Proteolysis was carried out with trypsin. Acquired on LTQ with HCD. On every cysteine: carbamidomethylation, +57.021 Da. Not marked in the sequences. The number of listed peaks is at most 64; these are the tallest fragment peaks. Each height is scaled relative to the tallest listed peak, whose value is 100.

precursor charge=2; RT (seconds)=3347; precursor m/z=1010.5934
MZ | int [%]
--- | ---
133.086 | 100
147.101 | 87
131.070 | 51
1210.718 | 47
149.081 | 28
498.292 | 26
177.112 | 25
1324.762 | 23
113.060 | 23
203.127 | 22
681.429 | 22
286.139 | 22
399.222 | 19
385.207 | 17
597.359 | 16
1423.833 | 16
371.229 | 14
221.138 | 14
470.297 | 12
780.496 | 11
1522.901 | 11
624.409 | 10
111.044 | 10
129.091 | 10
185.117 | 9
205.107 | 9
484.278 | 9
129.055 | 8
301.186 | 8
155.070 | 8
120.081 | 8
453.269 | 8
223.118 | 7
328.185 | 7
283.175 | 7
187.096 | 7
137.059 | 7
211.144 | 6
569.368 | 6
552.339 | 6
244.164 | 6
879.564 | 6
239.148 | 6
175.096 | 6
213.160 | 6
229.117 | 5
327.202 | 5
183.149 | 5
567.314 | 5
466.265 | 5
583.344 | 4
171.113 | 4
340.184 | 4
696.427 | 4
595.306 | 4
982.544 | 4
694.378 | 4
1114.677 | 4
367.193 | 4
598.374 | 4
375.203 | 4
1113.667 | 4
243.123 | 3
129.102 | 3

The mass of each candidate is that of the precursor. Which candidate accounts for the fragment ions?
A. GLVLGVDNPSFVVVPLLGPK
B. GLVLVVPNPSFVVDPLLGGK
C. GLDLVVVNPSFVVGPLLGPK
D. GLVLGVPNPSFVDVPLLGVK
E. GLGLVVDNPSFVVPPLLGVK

C - GLDLVVVNPSFVVGPLLGPK. Ion matches (b and y): 4 for A, 1 for B, 17 for C, 1 for D and 1 for E.

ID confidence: high, 99%
Ions assigned: 120.081 immonium F, 129.102 y1-H2O, 171.113 b2, 244.164 y2, 283.175 y3-H2O, 286.139 b3, 301.186 y3, 328.185 int. DLV, 371.229 a4, 399.222 b4, 470.297 a5, 498.292 b5, 569.368 a6, 597.359 b6, 624.409 y6, 681.429 y7, 696.427 b7, 780.496 y8, 879.564 y9, 1113.667 y11, 1114.677 y11 M+1, 1210.718 y12, 1324.762 y13, 1423.833 y14, 1522.901 y15